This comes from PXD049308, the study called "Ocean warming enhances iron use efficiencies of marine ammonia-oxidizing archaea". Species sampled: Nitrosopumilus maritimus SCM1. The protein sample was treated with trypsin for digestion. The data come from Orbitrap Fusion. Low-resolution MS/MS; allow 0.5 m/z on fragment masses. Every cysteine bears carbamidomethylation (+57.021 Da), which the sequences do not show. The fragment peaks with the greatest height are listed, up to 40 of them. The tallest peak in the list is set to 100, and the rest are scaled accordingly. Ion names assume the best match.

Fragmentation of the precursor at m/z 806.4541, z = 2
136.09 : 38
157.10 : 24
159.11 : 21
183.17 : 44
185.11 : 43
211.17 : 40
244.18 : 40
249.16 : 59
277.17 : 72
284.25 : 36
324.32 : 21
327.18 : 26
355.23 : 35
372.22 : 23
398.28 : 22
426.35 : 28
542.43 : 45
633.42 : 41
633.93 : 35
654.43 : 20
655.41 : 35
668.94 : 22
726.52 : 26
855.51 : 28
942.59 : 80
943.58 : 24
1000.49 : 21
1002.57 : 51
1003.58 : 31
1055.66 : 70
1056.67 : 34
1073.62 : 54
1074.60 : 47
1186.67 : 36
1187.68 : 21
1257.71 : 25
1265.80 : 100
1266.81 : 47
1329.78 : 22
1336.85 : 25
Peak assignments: a2 = 157.10, b2 = 185.11, b3 = 284.25, a4 = 327.18, b4 = 355.23, a5 = 398.28, b5 = 426.35, y9 = 1002.57, y9 iso1 = 1003.58, y10 = 1073.62, y10 iso1 = 1074.60, y11 = 1186.67, y11 iso1 = 1187.68, y12 = 1257.71
Peptide call: ALVAALADVNIDEAVK
Probability: 90%
Next best: none close
Chemical formula: C71H122N18O24
Monoisotopic mass: 1610.8879 Da
Bond coverage: 6 of 15
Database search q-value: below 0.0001